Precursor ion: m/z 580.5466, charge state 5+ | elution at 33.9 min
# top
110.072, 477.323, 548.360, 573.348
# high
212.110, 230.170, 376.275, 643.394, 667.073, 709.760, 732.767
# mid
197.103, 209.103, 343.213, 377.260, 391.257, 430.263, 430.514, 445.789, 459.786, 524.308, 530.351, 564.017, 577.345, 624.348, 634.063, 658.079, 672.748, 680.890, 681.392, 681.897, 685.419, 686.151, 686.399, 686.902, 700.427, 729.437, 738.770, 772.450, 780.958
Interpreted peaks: y1 376.275; y2 477.323; y3 548.360; y4 685.419; y4^2 343.213; y5 772.450; b3^2 391.257; b4^2 459.786; b5^2 524.308; b7^2 624.348; b8^2 680.890; b9^3 573.348; b11^3 643.394; b12^3 667.073; b13^3 709.760; b14^3 738.770; y3-H2O 530.351; int(HA) 209.103; imm(H) 110.072; cleaved tag 230.170; b8^2 M+1 681.392; b8^2 M+2 681.897
Interpretation: (+229.16)-K(+229.16)GHHEAELK(+229.16)PLAQSHATK(+229.16) (0.99)
Molecular formula: C118[13C]16H220N32[15N]4O34
Calculated mass: 2897.7011 Da
Precursor mass error: -1.5 ppm
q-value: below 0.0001
Precursor neutral mass: 2897.697 Da

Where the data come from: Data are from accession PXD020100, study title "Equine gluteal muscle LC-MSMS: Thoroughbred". The sample was sourced from Equus caballus. Sample details: strain: Thoroughbred; material: gluteus medius muscle; mixed groups: 5 RER-susceptible and 5 control horses in one TMT11 multiplex. Digest: trypsin. Acquisition was done on Q Exactive HF.